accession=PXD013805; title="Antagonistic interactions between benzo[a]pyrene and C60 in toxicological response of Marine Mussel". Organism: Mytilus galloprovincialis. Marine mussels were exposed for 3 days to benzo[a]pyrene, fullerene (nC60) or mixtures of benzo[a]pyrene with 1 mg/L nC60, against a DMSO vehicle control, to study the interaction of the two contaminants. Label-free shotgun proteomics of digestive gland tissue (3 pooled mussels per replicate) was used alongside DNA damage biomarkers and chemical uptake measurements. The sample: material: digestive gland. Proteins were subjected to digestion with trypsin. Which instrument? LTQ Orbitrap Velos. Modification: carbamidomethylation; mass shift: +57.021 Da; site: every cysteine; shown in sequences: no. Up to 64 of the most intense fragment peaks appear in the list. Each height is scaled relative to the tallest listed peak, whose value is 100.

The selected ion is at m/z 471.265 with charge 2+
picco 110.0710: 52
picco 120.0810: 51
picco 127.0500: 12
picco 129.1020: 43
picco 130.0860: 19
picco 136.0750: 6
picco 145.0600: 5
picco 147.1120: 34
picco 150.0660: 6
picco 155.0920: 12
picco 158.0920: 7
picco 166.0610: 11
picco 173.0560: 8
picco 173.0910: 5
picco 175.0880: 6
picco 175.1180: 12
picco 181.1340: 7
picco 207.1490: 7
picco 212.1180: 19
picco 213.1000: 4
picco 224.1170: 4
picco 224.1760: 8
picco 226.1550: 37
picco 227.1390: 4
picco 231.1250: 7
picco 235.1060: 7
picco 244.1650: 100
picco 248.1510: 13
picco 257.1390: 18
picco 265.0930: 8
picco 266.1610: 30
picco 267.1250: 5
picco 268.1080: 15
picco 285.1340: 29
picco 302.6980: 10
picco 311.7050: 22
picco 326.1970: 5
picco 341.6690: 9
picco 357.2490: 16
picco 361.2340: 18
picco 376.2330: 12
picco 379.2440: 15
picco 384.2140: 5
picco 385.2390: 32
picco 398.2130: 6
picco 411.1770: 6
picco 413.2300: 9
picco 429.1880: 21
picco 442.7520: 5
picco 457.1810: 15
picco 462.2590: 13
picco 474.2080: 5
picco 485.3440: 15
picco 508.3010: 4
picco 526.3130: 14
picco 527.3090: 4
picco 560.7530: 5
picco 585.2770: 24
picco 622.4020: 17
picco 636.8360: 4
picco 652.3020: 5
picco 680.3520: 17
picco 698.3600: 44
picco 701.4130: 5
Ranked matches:
  GDFHKLPK (prob. 0.99)
Elemental formula: C44H68N12O11 | Calculated mass: 940.5131 Da | Matched intensity: 72% | Bonds covered: 7 of 7 | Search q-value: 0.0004 | Protein's organism: Mytilus galloprovincialis | Order not shown by the fragments: none
Marked peaks:
mz,ion
147.1120,y1
244.1650,y2
357.2490,y3
485.3440,y4
622.4020,y5
311.7050,y5^2
385.2390,y6^2
442.7520,y7^2
173.0560,b2
457.1810,b4
585.2770,b5
698.3600,b6
398.2130,b7^2
129.1020,y1-18
130.0860,y1-17
226.1550,y2-18
227.1390,y2-17
680.3520,b6-18
145.0600,a2
429.1880,a4
462.2590,p-18^2
257.1390,internal FH-28
266.1610,internal HK
285.1340,internal FH
379.2440,internal HKL
413.2300,internal FHK
526.3130,internal FHKL
110.0710,imm H
120.0810,imm F